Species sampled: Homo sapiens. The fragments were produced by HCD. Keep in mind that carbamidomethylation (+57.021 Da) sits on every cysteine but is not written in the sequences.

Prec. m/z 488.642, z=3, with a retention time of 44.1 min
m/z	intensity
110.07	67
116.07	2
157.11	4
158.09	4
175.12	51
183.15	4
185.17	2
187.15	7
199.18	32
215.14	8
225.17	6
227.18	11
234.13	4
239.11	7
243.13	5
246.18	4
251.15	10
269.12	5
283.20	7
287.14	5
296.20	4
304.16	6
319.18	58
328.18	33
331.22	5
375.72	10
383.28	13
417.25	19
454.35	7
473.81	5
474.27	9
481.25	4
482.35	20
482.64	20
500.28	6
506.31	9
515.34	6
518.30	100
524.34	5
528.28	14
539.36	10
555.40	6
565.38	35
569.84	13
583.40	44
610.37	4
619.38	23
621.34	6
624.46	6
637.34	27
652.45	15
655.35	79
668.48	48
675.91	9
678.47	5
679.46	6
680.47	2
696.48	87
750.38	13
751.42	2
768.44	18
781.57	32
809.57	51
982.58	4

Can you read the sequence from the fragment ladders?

From precursor m/z 488.642 and charge 3+, the neutral mass comes to 1462.904 Da.

We read the y series from the C-terminus, starting from water plus a proton (19.018):
y1 175.12: +156.10 = R
y2 304.16: +129.04 = E
y3 417.25: +113.09 = L/I
y4 518.30: +101.05 = T
y5 655.35: +137.05 = H
y6 768.44: +113.09 = L/I
y8 982.58: +214.14 = a gap (could be L/I + T, in either order)
Final y -> MH+: 481.33 = a gap, not read here

The b ladder begins at 1.007 (a proton) and is read from the N-terminus:
b? 383.28: +382.27 = a gap, not read here
b? 482.35: +99.07 = V
b? 583.40: +101.05 = T
b? 696.48: +113.08 = L/I
b? 809.57: +113.09 = L/I

Sequence with mass gaps: {382.27}VTLLHTLER. L = Leu or Ile.

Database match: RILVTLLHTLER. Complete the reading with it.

382.27 Da is RIL, whose residues add up to 382.269.
Whole peptide: calculated 1462.898 Da, measured 1462.904.

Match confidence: firm
Marked peaks:
175.12  y1
304.16  y2
417.25  y3
518.30  y4
655.35  y5
328.18  y5++
768.44  y6
982.58  y8
383.28  b3
482.35  b4
583.40  b5
696.48  b6
809.57  b7
473.81  b8++
524.34  b9++
157.11  y1-H2O
158.09  y1-NH3
287.14  y2-NH3
500.28  y4-H2O
637.34  y5-H2O
319.18  y5-H2O++
751.42  y6-NH3
375.72  y6-H2O++
565.38  b5-H2O
283.20  b5-H2O++
678.47  b6-H2O
679.46  b6-NH3
515.34  b9-H2O++
454.35  a4
555.40  a5
668.48  a6
781.57  a7
482.64  prec-H2O+++
187.15  int(TL-CO)
199.18  int(IL-CO)
215.14  int(TL)
227.18  int(IL)
239.11  int(HT)
243.13  int(LE)
251.15  int(LH)
481.25  int(HTLE)
110.07  imm. H